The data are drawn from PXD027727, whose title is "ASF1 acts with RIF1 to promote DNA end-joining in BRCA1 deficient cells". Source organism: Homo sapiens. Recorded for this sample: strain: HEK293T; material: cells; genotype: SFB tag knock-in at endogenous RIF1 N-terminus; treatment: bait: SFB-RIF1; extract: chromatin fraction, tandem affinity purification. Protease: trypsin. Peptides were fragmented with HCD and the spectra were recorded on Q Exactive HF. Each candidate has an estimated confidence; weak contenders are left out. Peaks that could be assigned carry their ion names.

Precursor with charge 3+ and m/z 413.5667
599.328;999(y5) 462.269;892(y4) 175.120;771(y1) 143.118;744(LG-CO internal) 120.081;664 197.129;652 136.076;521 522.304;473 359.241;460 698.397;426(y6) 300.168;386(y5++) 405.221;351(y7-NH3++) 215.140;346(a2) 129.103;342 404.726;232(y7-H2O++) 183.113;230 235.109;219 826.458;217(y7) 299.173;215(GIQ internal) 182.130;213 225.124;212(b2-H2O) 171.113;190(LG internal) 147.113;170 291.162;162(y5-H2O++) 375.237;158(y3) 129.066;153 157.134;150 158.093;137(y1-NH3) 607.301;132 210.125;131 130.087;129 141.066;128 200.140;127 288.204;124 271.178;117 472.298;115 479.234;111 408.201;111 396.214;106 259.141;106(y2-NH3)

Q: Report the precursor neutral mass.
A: First m/z − 1.00728, then × 3: 1237.678 Da.

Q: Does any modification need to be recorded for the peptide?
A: None to report.

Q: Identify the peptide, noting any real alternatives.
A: ELGIQVHSVTR - 99%

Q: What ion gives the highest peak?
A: The ion y5 accounts for m/z 599.328: the last 5 residues (HSVTR), charge 1+.

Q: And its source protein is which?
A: Probable ATP-dependent RNA helicase DDX27 (DDX27, Q96GQ7), residues 269 to 279.